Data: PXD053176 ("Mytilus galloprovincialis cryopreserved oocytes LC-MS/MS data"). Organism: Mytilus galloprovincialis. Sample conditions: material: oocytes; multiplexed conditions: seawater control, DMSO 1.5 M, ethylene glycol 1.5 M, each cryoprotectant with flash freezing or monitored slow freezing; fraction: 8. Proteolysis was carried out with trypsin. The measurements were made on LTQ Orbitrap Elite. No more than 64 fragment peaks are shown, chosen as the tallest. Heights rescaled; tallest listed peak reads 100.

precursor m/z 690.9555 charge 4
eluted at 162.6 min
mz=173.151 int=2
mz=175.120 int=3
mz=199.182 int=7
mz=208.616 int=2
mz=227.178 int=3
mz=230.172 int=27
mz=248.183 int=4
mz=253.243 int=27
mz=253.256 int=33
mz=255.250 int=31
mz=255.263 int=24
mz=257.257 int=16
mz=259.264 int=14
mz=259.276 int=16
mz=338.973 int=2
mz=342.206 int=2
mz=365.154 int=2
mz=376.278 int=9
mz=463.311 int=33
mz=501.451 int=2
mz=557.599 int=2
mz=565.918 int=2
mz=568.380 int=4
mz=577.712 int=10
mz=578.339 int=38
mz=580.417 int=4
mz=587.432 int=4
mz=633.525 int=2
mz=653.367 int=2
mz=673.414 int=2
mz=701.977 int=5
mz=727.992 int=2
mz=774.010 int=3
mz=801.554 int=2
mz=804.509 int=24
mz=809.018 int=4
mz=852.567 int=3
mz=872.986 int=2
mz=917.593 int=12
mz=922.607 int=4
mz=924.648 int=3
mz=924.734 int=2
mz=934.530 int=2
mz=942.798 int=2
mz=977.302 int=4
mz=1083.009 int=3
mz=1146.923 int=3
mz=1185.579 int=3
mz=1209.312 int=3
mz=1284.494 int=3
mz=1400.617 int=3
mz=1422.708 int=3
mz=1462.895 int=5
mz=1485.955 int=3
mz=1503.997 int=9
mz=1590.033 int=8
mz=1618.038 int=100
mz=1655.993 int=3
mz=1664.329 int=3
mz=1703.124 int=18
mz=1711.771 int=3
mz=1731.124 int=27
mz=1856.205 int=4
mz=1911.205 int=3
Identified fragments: 376.28 is y1, 463.31 is y2, 578.34 is y3, 804.51 is y5, 917.59 is y6, 587.43 is b1, 701.98 is b6 2+, 1504.00 is b7, 1618.04 is b8, 1731.12 is b9, 577.71 is b9 3+, 922.61 is b10 2+, 673.41 is y4-H2O, 1703.12 is a9, 199.18 is LI-CO internal, 227.18 is LI internal, 342.21 is ILD internal, 230.17 is intact tag
Likeliest peptide: [TMT6plex]-K[TMT6plex]ITK[TMT6plex]PFTNLIIILDSK[TMT6plex]
Est. probability: 0.99
Other contenders: nothing close
Calculated monoisotopic mass: 2759.7700 Da
Precursor error: +8.3 ppm
Bond coverage: 10 of 15
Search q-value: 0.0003
Residues whose order the peaks leave open: I2-F6